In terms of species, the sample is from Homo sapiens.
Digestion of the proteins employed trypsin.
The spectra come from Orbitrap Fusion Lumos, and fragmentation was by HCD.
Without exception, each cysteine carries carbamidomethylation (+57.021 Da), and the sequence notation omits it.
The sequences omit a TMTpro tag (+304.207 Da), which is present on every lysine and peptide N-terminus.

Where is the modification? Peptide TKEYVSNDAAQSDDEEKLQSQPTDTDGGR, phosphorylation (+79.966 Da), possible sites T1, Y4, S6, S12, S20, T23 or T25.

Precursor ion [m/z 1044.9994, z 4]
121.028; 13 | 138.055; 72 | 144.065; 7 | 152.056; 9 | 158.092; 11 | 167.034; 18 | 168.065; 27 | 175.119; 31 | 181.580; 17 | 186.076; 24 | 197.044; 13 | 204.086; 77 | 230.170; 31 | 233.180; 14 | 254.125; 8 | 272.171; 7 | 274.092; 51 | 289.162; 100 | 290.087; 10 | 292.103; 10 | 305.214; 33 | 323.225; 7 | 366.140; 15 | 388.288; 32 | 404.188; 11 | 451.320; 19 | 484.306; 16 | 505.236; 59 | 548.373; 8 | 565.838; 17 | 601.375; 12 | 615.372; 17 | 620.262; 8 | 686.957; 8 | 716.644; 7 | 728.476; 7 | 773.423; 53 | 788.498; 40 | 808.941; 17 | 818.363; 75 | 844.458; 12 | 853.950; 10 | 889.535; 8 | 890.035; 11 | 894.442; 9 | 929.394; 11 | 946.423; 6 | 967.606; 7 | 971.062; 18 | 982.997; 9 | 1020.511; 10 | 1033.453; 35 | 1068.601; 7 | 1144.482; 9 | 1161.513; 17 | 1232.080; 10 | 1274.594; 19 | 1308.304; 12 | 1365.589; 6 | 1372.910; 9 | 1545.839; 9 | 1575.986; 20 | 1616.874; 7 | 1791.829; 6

On the basis of b_8++ at 773.423, b_9++ at 808.941 and b_10++ at 844.458, the site that fits is S12, not S6. b_5++ at 615.372, b_8++ at 773.423 and b_9++ at 808.941: consistent with S12, not with Y4. Judged by y_10 at 1033.453, y_11 at 1161.513 and y_12 at 1274.594, the fit is to S12 and not to S20. Site assignment: S12 (TKEYVSNDAAQS[Phospho]DDEEKLQSQPTDTDGGR).

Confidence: fairly confident, 90%
Peaks accounted for:
mz,ion
175.12,y_1
289.16,y_3
404.19,y_4
505.24,y_5
620.26,y_6
818.36,y_8
946.42,y_9
1033.45,y_10
1161.51,y_11
1274.59,y_12
853.95,y_13++
983.00,y_15++
967.61,b_3
484.31,b_3++
565.84,b_4++
615.37,b_5++
1545.84,b_8
773.42,b_8++
1616.87,b_9
808.94,b_9++
844.46,b_10++
158.09,y_1-NH3
929.39,y_9-NH3
1144.48,y_11-NH3
1232.08,y_20-H3PO4++
1365.59,y_22-NH3++
1020.51,p-H3PO4++++
305.21,cleaved tag